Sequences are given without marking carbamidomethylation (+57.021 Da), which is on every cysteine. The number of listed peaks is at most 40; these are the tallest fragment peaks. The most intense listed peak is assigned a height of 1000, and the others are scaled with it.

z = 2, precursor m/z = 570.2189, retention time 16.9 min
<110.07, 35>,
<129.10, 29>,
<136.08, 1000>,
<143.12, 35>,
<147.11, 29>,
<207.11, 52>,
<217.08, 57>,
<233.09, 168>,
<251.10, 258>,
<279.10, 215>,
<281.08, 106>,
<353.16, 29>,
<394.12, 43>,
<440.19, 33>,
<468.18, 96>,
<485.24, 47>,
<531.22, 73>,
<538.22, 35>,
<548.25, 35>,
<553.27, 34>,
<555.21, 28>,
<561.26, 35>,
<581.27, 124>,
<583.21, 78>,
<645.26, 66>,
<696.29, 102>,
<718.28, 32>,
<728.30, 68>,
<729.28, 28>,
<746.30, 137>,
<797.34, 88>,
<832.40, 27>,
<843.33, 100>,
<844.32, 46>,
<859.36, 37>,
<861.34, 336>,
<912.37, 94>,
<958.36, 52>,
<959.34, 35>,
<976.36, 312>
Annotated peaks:
136.08,Y immonium
861.34,y(7)
976.36,y(8)
251.10,a(2)
279.10,b(2)
581.27,y(5)-CH4SO
281.08,y(2)
843.33,y(7)-H2O
468.18,int(DTNH)
912.37,y(8)-CH4SO
797.34,y(7)-CH4SO
531.22,y(4)
728.30,y(6)-H2O
645.26,y(5)
217.08,y(2)-CH4SO
958.36,y(8)-H2O
844.32,y(7)-NH3
859.36,b(7)
110.07,H immonium
538.22,precursor-CH4SO(2+)
959.34,y(8)-NH3
353.16,int(TNH)
Peptide call: YDDTNHIM[Oxidation]D
Reliability: 99%
Modified residues: oxidation on M8
Elemental formula: C46H66N12O20S
Monoisotopic mass: 1138.4237 Da
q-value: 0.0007
Peptide ends: one end was not made by the enzyme
Residues whose order the peaks leave open: D3-T4, H6-I7, M8-D9

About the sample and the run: Sample conditions: run type: standard; material: synthetic tryptic peptide pool. For these measurements the instrument was Orbitrap Fusion ETD and fragmentation was done by HCD. Material: synthetic peptides.